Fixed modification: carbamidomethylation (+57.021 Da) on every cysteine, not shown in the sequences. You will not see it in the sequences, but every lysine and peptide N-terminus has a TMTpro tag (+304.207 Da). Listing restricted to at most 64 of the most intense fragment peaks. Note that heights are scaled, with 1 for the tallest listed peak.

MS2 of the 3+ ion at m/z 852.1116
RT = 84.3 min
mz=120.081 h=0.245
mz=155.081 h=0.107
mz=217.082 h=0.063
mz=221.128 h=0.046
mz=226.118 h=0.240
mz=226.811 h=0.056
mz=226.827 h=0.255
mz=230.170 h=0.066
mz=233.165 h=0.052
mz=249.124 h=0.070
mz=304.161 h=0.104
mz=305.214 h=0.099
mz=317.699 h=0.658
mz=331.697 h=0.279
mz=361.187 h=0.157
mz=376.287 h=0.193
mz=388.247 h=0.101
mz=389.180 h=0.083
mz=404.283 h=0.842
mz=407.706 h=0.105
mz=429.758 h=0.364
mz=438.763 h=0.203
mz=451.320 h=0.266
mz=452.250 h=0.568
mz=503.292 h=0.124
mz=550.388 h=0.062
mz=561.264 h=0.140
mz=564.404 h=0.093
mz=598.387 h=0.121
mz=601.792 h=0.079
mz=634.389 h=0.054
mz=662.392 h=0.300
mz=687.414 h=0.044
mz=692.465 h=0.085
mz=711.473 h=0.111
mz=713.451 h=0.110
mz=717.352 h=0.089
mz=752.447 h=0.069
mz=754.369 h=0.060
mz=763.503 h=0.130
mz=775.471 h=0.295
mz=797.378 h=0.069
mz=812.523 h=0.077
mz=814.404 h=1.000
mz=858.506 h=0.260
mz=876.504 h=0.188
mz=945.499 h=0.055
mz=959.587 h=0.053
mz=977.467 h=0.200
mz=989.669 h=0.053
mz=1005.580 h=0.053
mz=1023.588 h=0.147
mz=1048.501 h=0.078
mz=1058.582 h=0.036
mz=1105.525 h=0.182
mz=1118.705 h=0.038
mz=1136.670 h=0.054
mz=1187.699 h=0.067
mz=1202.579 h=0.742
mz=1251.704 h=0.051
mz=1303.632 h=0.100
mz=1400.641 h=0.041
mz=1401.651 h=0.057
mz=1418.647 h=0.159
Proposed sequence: M(ox)PIITFIDTPGAYPGVGAEER (99%)
PTMs: oxidation on M1 | Chemical formula: C109[13C]7H181N25[15N]2O35S | Theoretical neutral mass: 2553.3110 Da | Mass error: +0.8 ppm | Intensity explained: 58% | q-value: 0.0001 | Measured neutral mass: 2553.313 Da | Order taken from the database: P2-I3, T5-F6, G15-V16, G17-E19, E20-R21
Fragment assignments: 814.404 is y8; 1202.579 is y12; 452.250 is b1; 662.392 is b3; 775.471 is b4; 858.506 is b5-H2O; 120.081 is imm. F; 226.118 is internal-PGA; 977.467 is y9; 1105.525 is y11; 1418.647 is y14; 1023.588 is b6; 561.264 is y5; 598.387 is b3-CH4SO; 711.473 is b4-CH4SO; 155.081 is internal-PG; 407.706 is y8^2; 304.161 is y2; 1303.632 is y13; 305.214 is intact tag; 717.352 is y7; 389.180 is internal-PGAY; 601.792 is y12^2; 1048.501 is y10; 812.523 is b5-CH4SO; 249.124 is internal-TF; 797.378 is y8-NH3; 1187.699 is b8-CH4SO; 217.082 is internal-DT; 1401.651 is y14-H2O isotope; 1136.670 is b7; 634.389 is a3; 1005.580 is b6-H2O; 959.587 is b6-CH4SO; 1251.704 is b8; 221.128 is internal-TF-CO; 1400.641 is y14-H2O

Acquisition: Cleavage enzyme: trypsin. The data come from Orbitrap Fusion Lumos.